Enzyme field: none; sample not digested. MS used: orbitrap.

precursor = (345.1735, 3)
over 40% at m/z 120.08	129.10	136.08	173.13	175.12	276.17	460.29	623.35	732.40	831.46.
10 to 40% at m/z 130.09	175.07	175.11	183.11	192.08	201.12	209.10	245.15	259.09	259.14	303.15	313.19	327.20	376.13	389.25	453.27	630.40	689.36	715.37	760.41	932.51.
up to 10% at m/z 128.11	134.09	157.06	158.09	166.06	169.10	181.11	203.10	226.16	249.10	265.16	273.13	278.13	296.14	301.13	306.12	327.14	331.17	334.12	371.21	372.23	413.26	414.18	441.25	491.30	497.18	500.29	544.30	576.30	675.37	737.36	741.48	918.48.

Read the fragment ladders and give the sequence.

A neutral mass of 1032.499 Da follows from the precursor at m/z 345.1735 with charge 3+.

Reading from the C-terminal end, the y series starts at water plus a proton (19.018):
y1 175.12: +156.10 = R
y2 276.17: +101.05 = T
y3 389.25: +113.08 = L/I
y4 460.29: +71.04 = A
y5 623.35: +163.06 = Y
y6 760.41: +137.06 = H
y8 918.48: +158.07 = tentatively A + S, or G + T, order unknown
Going from the last y ion to the whole peptide (MH+): 115.03 = D

Putting the steps together: D[158.07 Da]HYALTR. This is not a full sequence. Mass does not tell L from I, so L stands for either.

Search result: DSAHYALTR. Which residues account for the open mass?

The gap of 158.07 is SA, calculated 158.069.
Total: 1032.499 Da calculated, 1032.499 Da from the precursor.

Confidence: 99%
Marked peaks: 136.08 (Imm-Y); 158.09 (y1-NH3); 175.07 (a2); 175.12 (y1); 259.14 (y2-NH3); 276.17 (y2); 278.13 (internal-SAH-H2O); 296.14 (internal-SAH); 372.23 (y3-NH3); 389.25 (y3); 460.29 (y4); 623.35 (y5); 760.41 (y6); 918.48 (y8)